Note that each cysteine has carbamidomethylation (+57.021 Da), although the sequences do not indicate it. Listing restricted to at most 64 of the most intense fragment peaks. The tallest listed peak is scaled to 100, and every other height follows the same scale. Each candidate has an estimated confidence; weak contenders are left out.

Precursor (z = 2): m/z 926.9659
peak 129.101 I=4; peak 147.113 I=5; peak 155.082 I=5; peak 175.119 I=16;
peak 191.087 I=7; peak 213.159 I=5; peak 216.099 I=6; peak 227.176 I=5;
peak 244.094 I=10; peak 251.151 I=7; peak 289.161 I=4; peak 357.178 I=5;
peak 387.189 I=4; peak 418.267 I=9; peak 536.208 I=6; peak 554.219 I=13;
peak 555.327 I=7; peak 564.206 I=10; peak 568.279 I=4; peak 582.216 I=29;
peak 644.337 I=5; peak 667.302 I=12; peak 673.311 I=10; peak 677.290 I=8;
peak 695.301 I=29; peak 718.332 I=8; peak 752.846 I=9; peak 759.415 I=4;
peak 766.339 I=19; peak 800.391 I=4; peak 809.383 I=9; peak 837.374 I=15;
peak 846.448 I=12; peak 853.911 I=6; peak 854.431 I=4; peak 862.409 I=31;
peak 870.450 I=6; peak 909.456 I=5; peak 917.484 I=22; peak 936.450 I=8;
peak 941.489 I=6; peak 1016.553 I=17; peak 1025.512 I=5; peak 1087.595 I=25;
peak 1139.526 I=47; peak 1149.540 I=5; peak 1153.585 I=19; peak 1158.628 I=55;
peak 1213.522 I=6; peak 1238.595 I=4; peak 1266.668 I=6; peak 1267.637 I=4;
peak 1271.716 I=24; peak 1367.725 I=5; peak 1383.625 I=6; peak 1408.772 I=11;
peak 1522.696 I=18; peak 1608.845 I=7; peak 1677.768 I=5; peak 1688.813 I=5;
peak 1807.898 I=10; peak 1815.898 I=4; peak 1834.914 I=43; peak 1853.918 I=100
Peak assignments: 1158.628: y12 | 582.216: b5 | 695.301: b6 | 1087.595: y11 | 1271.716: y13 | 917.484: y9 | 766.339: b7 | 1522.696: b15 | 1016.553: y10 | 837.374: b8 | 554.219: a5 | 667.302: a6 | 846.448: y8 | 1408.772: y14 | 564.206: b5-H2O | 418.267: y4 | 752.846: b15-H2O^2+ | 809.383: b16-H2O^2+ | 936.450: b9 | 677.290: b6-H2O | 718.332: b14^2+ | 1608.845: y16 | 555.327: y5 | 251.151: internal-HL | 853.911: b17^2+ | 216.099: internal-ASG | 147.113: y1 | 1688.813: b17-H2O | 129.101: y1-H2O | 759.415: y7
Match: EDAEHLAAVASGFHSLAK [confident, 99%]
Modifications: none
Chemical formula: C81H125N23O27
Calculated monoisotopic mass: 1851.9115 Da
Backbone bonds with an ion: 13 of 17
Organism: Streptomyces rimosus
Residues whose order the peaks leave open: E1-D2, A3-E4, G12-F13, L16-A17

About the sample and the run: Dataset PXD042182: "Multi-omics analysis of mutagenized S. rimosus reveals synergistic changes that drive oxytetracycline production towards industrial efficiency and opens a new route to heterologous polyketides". Sample origin: Streptomyces rimosus subsp. rimosus. Recorded for this sample: material: cells. The protein sample was treated with trypsin for digestion. Acquired on Q Exactive HF. Processing: isotope clusters collapsed and converted to charge 1; other peaks left as measured.